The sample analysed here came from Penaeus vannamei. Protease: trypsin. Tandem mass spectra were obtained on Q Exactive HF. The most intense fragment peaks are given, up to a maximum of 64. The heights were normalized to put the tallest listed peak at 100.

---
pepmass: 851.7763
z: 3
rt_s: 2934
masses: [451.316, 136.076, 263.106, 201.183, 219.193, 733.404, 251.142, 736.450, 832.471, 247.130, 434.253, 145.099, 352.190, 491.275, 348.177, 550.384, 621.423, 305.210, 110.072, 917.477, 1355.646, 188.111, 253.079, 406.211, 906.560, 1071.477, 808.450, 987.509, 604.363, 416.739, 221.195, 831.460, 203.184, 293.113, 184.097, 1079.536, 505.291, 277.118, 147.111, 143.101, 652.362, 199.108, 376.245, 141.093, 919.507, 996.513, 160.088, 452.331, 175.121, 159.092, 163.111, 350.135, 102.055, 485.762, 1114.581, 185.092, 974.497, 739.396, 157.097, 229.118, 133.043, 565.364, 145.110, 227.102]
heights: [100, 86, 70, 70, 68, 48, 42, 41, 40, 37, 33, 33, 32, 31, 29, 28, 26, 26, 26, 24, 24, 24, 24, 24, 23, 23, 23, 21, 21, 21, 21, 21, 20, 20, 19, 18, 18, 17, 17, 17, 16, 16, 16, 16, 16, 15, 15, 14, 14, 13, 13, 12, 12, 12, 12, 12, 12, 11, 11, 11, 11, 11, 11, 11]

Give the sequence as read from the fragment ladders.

Neutral mass 2552.307 Da (precursor m/z 851.7763, 3+).

Reading from the C-terminal end, the y series starts at water plus a proton (19.018):
y1 451.316: +432.298 = K(+304.21)
y2 550.384: +99.068 = V
y3 621.423: +71.039 = A
y4 736.450: +115.027 = D
y6 906.560: +170.110 = a gap (could be A + V, or G + L/I, in either order)
Subtract the last y ion from the whole peptide (MH+): 1646.75 = a gap of unknown composition

b ladder, read from the N-terminal end, beginning with a proton (1.007):
b1 376.245: +375.238 = A with the terminal +304.21
b2 491.275: +115.030 = D
b3 604.363: +113.088 = L/I
b4 733.404: +129.041 = E
b5 832.471: +99.067 = V
b6 919.507: +87.036 = S
b7 1079.536: +160.029 = C(+57.02)
b9 1355.646: +276.110 = a gap (could be E + F, in either order)

Given the precursor mass, the b ion at 1355.646 and the y ion at 906.560 break bonds that are 292.12 apart: a gap (could be E + Y, in either order)

Putting the steps together: (itraq8)-ADLEVSC(cam)[276.110 Da][292.12 Da][170.110 Da]DAVK(itraq8). This is not a full sequence. I and L are not distinguished.

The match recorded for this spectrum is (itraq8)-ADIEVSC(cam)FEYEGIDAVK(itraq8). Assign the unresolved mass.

- FE: calculated 276.111, observed 276.110
- YE: calculated 292.106, observed 292.12
- GI: calculated 170.106, observed 170.110
Total: 2552.293 Da calculated, 2552.307 Da from the precursor.

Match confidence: 0.99
What each peak is: immonium E (102.06), immonium C(cam) (133.04), immonium Y (136.08), cleaved tag (305.21), internal YEG (350.14), b1 (376.25), y1 (451.32), b2 (491.28), y2 (550.38), b3 (604.36), y3 (621.42), b4 (733.40), y4 (736.45), b5 (832.47), y6 (906.56), b6 (919.51), b7 (1079.54), b9 (1355.65)